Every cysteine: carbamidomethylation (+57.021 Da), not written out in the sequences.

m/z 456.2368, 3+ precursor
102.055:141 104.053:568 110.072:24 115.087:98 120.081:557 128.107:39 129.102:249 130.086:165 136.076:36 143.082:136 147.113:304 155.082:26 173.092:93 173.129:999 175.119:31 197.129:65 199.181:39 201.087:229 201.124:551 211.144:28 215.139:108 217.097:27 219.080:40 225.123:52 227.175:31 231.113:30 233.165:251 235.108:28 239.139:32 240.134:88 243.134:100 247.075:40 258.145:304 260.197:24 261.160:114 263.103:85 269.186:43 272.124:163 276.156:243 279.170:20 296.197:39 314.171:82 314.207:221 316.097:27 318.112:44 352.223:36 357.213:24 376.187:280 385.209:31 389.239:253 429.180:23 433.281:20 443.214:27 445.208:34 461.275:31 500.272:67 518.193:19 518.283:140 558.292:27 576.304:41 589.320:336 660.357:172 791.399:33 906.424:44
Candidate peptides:
1. SLLFDMAAEIEK - 99%
Modified residues: none
Bonds covered: 10 of 11
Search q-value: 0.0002
Precursor neutral mass: 1365.689 Da
Residues the ladder does not order: S1-L2
Peak annotations: y1 = 147.11, y2 = 276.16, y3 = 389.24, y4 = 518.28, y5 = 589.32, y6 = 660.36, y7 = 791.40, y8 = 906.42, b2 = 201.12, b3 = 314.21, b4 = 461.28, b5 = 576.30, y1-18 = 129.10, y1-17 = 130.09, y2-18 = 258.15, y4-18 = 500.27, b3-18 = 296.20, b5-18 = 558.29, a2 = 173.13, a4 = 433.28, internal-AA-28 = 115.09, internal-AA = 143.08, internal-AE-28 = 173.09, internal-LL-28 = 199.18, internal-AE = 201.09, internal-EI-28 = 215.14, internal-DM-28 = 219.08, internal-EI-18 = 225.12, internal-LL = 227.18, internal-LF-28 = 233.17, internal-FD-28 = 235.11, internal-EI = 243.13, internal-DM = 247.08, internal-LF = 261.16, internal-FD = 263.10, internal-AAE = 272.12, internal-AEI = 314.17, internal-DMA = 318.11, internal-LFD = 376.19, internal-AAEI = 385.21, internal-AEIE = 443.21, immonium E = 102.06, immonium M = 104.05, immonium F = 120.08

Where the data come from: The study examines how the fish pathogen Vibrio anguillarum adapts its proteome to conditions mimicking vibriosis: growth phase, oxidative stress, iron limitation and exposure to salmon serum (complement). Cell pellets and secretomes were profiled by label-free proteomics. Sample details: organism: Vibrio anguillarum. Protein digestion was performed with trypsin. Recorded with HCD fragmentation (instrument: Q Exactive).